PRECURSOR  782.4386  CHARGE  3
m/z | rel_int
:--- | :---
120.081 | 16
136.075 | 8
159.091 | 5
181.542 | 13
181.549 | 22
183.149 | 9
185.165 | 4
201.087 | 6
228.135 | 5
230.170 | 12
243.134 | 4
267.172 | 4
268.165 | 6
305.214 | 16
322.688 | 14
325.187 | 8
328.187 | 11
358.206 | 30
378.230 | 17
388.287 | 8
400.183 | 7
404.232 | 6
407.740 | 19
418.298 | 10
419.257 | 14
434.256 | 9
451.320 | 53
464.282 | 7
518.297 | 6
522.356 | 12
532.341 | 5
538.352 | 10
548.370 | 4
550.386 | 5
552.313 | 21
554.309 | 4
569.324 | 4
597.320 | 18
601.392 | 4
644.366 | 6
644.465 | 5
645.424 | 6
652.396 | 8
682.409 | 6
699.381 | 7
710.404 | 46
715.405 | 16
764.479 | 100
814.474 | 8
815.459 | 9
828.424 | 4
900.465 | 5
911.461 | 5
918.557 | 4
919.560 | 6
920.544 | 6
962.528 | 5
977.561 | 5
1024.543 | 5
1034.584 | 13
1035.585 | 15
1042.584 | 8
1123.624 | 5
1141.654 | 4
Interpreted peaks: y1 +K[TMTpro] (451.320), y2 +S (538.352), y3 +N (652.396), y4 +Y (815.459), y5 +F (962.528), b1 +[TMTpro]-N (419.257), b3 +PQ (644.366), b4 +A (715.405), b5 +V (814.474), b7 +LD (1042.584), b8 +V (1141.654), int VLD (328.187), immonium F (120.081), immonium Y (136.075), cleaved tag (305.214)
Leading candidate: [TMTpro]-NPQAVLDVLEFYNSK[TMTpro] (0.99)
Modified residues: a TMTpro tag on the N-terminus and a TMTpro tag on K15 | Molecular formula: C95[13C]14H171N21[15N]4O31 | Protein: Serine/threonine-protein kinase PAK 1 (Pak1, O88643) | Order taken from the database: P2-Q3, L6-D7, L9-E10

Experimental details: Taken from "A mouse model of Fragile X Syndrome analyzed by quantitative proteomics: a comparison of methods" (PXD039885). Sampled organism(s): Mus musculus. The digest was prepared with trypsin. Mass spectrometer Orbitrap Eclipse, fragmentation HCD.